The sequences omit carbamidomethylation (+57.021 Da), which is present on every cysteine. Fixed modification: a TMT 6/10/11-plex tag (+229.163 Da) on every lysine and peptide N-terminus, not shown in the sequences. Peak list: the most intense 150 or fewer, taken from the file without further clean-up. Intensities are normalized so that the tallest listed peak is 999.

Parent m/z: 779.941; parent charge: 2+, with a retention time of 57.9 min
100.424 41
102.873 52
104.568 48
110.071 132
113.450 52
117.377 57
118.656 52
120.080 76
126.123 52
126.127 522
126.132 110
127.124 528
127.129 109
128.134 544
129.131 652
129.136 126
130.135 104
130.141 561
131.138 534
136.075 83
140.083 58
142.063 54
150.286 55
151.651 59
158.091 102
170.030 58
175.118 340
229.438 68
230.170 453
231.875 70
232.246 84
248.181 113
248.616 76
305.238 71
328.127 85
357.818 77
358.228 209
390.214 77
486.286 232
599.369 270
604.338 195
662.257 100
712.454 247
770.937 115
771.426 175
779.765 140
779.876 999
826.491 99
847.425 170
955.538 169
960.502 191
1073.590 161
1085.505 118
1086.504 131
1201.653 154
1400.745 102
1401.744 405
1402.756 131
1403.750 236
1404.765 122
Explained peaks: tag reporter (126.123), tag reporter (126.127), tag reporter (126.132), tag reporter (127.124), tag reporter (127.129), tag reporter (128.134), tag reporter (129.131), tag reporter (129.136), tag reporter (130.135), tag reporter (130.141), tag reporter (131.138), y1-NH3 (158.091), y1 (175.118), tag ion (230.170), b1 (358.228), b2 (486.286), b3 (599.369), y5 (604.338), b4 (712.454), precursor-H2O++ (770.937), precursor-NH3++ (771.426), b5 (826.491), y7 (847.425), b6 (955.538), y8 (960.502), y9 (1073.590), y10 (1201.653)
Matches:
#1 QQLINETSQIR: 99%
Mods: only the fixed ones; Elemental formula: C63[13C]4H116N19[15N]O22; Theoretical neutral mass: 1557.8678 Da; Bond coverage: 7 of 10; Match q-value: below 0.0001; From protein: Coiled-coil domain containing 90B (CCDC90B, A0ABI7ZD83); Organism: Felis catus; Precursor neutral mass: 1557.867 Da

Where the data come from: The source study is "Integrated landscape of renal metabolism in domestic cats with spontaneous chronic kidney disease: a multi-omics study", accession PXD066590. Sample: Felis catus. Sample details: material: kidney cortex. Digestion protease: trypsin. The instrument was Orbitrap Fusion Lumos.